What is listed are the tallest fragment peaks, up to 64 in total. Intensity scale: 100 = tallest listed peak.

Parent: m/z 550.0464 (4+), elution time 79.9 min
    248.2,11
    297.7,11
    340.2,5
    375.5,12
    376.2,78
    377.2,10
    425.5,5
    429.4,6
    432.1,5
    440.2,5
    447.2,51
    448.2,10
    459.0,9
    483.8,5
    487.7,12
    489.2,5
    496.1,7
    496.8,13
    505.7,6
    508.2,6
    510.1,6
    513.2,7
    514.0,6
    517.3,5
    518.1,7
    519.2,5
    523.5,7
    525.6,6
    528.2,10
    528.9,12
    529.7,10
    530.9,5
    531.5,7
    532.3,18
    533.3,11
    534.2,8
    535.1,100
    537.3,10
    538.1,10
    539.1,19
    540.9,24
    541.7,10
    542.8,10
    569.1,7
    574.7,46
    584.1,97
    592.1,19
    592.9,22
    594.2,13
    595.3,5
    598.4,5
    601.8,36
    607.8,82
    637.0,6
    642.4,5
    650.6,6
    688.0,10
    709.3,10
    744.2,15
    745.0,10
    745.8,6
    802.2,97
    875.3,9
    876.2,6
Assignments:
mz,ion
376.2,y1
539.1,y2
709.3,y3
574.7,y7^2
802.2,y11^2
447.2,b7^2
745.0,b12^2
496.8,y6^2 or b12^3
594.2,b4 or b9-H2O^2
377.2,y1 13C
Candidates, best first:
#1 [Acetyl]-EFDC[Carbamidomethyl]EGLRRLLGK[Acetyl]YK[TMT6plex] (65%)
#2 [TMT6plex]-PGFYHGHVSYLDFAK[TMT6plex] selected as M+1 (15%)
Another sequence also explains some of the peaks.

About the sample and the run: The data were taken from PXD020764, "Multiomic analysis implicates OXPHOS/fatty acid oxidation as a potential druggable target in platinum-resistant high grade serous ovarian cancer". Source organism: Homo sapiens. Recorded for this sample: material: cells; health: high grade serous ovarian cancer; extract: acetyl-lysine peptide enrichment (acetylome); multiplexed conditions: cell line pairs (platinum-sensitive and resistant), carboplatin 8 h, 24 h or vehicle, plus bridge channel. Proteins were proteolysed with trypsin. Tandem mass spectra were obtained on Orbitrap Fusion by means of CID fragmentation. Low-resolution MS/MS; allow 0.5 m/z on fragment masses.